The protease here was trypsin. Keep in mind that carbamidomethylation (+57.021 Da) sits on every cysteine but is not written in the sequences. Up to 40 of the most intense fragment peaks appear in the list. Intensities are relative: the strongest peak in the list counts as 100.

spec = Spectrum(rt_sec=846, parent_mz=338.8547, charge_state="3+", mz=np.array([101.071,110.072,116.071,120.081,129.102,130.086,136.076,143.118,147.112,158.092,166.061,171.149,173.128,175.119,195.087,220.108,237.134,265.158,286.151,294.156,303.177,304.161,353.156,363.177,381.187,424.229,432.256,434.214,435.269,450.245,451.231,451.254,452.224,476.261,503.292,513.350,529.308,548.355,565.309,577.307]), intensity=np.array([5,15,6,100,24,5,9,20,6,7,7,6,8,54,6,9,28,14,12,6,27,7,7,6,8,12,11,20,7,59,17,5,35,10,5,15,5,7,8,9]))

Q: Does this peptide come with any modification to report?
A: Negative.

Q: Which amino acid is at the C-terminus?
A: Arginine, written R.

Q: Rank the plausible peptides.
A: VHGSALFQR, probability 99%

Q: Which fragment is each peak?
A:
m/z 175.119: y1+
m/z 303.177: y2+
m/z 450.245: y3+
m/z 237.134: b2+
m/z 294.156: b3+
m/z 381.187: b4+
m/z 452.224: b5+
m/z 565.309: b6+
m/z 158.092: y1-NH3+
m/z 286.151: y2-NH3+
m/z 363.177: b4-H2O+
m/z 434.214: b5-H2O+
m/z 424.229: a5+
m/z 195.087: int(HG)
m/z 353.156: int(HGSA)
m/z 101.071: imm Q
m/z 110.072: imm H
m/z 120.081: imm F

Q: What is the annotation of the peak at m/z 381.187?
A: m/z 381.187 is due to b4+, that is, the first 4 residues (VHGS), charge 1+.

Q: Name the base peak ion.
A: m/z 120.081: imm F, the immonium ion of phenylalanine.